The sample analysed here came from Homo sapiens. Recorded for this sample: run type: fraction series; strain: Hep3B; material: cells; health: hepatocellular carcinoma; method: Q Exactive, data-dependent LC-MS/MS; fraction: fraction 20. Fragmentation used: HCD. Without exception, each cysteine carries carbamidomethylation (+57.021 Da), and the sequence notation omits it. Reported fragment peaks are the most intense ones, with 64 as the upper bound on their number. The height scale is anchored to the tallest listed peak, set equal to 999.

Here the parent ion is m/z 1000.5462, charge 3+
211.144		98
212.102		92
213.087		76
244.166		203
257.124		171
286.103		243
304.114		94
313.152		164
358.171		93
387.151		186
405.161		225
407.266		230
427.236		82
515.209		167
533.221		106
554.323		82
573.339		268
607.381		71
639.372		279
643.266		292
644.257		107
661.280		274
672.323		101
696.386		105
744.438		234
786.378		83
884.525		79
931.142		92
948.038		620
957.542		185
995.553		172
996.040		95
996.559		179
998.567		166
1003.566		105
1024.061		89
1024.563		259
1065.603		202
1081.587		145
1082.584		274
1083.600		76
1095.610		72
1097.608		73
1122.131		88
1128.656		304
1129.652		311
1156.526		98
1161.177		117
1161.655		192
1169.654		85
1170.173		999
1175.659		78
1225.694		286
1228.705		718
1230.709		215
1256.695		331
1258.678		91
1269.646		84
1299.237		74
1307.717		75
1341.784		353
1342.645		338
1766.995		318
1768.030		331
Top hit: SSETQQPLSFKPNTLIGTLNVHTVFLK (90%)
Modified residues: none | Molecular formula: C136H219N35O41 | Theoretical neutral mass: 2998.6128 Da | Precursor mass error: +1.3 ppm | Explained intensity: 50% | Bond coverage: 11 of 26 | Precursor neutral mass: 2998.617 Da
Ions assigned: internal-PL 211.144 | internal-PN 212.102 | internal-QQ 257.124 | b3-H2O 286.103 | b3 304.114 | internal-PNT 313.152 | internal-TQQ 358.171 | b4-H2O 387.151 | b4 405.161 | y3 407.266 | b5-H2O 515.209 | b5 533.221 | internal-PLSFK 573.339 | y5 607.381 | b6-H2O 643.266 | b6-NH3 644.257 | b6 661.280 | y6 744.438 | y8 957.542 | y21-H2O++ 1161.177 | y21-NH3++ 1161.655 | y21++ 1170.173 | y22-NH3++ 1225.694 | y11 1228.705 | y12 1341.784 | y16 1766.995